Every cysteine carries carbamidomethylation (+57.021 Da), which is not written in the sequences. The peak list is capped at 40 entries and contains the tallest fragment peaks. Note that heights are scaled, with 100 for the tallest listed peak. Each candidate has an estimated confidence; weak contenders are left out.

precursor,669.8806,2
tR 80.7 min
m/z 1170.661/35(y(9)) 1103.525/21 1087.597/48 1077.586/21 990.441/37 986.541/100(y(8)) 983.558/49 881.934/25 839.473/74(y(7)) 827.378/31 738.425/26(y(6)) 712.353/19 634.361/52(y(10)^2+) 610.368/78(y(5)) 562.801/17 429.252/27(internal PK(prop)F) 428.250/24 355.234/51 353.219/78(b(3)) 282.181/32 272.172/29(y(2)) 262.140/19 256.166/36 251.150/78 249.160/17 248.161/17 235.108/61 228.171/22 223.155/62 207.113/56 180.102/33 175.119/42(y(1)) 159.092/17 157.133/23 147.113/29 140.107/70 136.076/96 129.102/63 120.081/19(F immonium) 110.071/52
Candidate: APK(prop)FTQPLQPR
Chance of being right: 90%
Calculated monoisotopic mass: 1337.7456 Da | Share of listed intensity explained: 33% | Cleavages seen: 8 of 10 | Source protein: Discoidin, CUB and LCCL domain-containing protein 2 (DCBLD2, Q96PD2) | Measured neutral mass: 1337.747 Da | Residues the ladder does not order: P7-Q9

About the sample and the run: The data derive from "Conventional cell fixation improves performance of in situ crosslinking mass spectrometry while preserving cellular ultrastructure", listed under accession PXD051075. Organisms in this study: Escherichia coli and Homo sapiens. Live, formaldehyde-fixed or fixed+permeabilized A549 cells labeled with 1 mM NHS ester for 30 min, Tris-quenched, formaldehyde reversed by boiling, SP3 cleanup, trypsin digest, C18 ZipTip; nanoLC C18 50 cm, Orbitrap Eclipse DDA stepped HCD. Recorded for this sample: strain: A549; material: cells; treatment: no fixation; dose: 1 mM labeling reagent; time: 30 min labeling; medium: Ham's F-12K with 10% FBS. Digest: trypsin. Instrument: Orbitrap Eclipse; fragmentation: HCD.